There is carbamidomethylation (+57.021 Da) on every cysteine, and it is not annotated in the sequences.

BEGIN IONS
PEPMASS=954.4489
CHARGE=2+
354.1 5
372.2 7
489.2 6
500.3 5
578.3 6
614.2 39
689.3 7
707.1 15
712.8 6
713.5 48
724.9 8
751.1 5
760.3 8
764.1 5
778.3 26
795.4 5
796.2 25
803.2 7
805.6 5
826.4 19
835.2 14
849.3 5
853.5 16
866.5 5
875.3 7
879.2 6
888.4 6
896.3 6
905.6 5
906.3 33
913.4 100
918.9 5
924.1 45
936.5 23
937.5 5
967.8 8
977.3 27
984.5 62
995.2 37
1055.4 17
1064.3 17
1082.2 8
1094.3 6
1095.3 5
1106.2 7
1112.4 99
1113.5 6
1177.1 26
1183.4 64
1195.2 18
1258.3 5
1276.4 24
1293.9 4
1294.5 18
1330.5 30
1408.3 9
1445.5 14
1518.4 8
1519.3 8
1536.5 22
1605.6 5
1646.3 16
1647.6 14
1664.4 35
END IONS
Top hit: ASGSCDFAGAASIVNQQPK, very strong, 99%
Chemical formula: C79H126N24O29S | Precursor mass error: -0.6 ppm | Intensity explained: 83% | Bond coverage: 16 of 18 | Precursor neutral mass: 1906.883 Da
Peak annotations: 372.2 (y3); 500.3 (y4); 614.2 (y5); 713.5 (y6); 826.4 (y7); 913.4 (y8); 984.5 (y9); 1055.4 (y10); 1112.4 (y11); 1183.4 (y12); 1330.5 (y13); 1445.5 (y14); 1605.6 (y15); 803.2 (y15++); 875.3 (y17++); 918.9 (y18++); 578.3 (b6); 724.9 (b7); 796.2 (b8); 924.1 (b10); 995.2 (b11); 1082.2 (b12); 1195.2 (b13); 1294.5 (b14); 1408.3 (b15); 1536.5 (b16); 1664.4 (b17); 354.1 (y3-H2O); 1094.3 (y11-H2O); 707.1 (b7-H2O); 778.3 (b8-H2O); 835.2 (b9-H2O); 906.3 (b10-H2O); 977.3 (b11-H2O); 1064.3 (b12-H2O); 1276.4 (b14-H2O); 1518.4 (b16-H2O); 1647.6 (b17-NH3); 1095.3 (y11-H2O M+1); 1113.5 (y11 M+1)

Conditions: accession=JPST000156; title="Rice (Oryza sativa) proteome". Origin (species): Oryza sativa. Sample details: material: undifferentiated cultured cells; extract: tryptic digest; fraction: SCX fraction 1. Cleaved with trypsin. Acquired on LTQ Orbitrap. Fragment masses are of low resolution, good to about 0.5 m/z.